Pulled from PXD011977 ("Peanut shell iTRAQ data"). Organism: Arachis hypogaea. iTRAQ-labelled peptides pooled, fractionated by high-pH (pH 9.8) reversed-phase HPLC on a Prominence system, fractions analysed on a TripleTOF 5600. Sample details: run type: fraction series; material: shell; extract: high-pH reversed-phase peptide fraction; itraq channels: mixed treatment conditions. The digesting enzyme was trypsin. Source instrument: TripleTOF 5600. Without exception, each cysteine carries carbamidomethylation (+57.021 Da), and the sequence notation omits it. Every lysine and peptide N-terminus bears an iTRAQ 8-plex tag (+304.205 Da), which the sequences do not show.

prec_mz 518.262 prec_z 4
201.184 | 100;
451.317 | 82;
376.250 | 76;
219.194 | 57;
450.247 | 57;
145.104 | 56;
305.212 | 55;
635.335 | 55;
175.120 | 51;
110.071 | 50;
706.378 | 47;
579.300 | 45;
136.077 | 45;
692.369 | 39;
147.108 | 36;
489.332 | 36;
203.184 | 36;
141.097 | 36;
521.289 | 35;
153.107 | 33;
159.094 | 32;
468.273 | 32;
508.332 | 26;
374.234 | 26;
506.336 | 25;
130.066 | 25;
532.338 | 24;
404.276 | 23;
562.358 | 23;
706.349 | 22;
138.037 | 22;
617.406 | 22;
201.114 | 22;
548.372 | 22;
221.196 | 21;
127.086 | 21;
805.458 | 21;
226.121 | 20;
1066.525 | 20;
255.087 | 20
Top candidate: SENAVQANMELEFQR
Confidence: confident
Mods: only the fixed ones
Molecular formula: C80[13C]7H140N25[15N]O30S
Explained intensity: 25%
Bond coverage: 9 of 14
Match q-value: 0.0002
Measured neutral mass: 2069.019 Da
What each peak is: 175.12 y1, 450.25 y3, 521.29 b2, 579.30 y4, 635.34 b3, 692.37 y5, 706.38 b4, 805.46 b5, 1066.53 y8